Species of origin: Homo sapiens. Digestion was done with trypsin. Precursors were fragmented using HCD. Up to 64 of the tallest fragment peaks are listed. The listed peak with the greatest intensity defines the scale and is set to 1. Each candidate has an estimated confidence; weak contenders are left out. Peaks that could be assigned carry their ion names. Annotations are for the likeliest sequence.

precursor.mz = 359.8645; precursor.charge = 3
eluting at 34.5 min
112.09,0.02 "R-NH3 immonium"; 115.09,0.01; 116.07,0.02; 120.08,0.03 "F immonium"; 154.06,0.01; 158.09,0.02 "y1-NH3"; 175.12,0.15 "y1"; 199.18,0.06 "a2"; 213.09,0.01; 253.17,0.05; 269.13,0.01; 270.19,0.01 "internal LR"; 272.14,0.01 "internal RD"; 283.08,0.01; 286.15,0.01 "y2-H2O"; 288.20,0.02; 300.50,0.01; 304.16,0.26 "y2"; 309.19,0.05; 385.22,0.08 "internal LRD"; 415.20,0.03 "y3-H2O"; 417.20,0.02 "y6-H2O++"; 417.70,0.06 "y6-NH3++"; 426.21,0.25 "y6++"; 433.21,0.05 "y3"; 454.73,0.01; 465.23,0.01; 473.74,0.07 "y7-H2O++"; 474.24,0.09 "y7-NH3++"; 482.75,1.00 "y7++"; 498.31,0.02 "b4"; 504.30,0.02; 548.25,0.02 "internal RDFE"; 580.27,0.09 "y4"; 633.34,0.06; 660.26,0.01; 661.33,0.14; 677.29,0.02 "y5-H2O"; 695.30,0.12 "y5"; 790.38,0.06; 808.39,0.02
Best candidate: LLRDFEER
Assignment confidence: 0.99
Modifications: none
Chemical formula: C47H76N14O15
Share of listed intensity explained: 82%
Bond coverage: 7 of 7
Observed mass: 1076.572 Da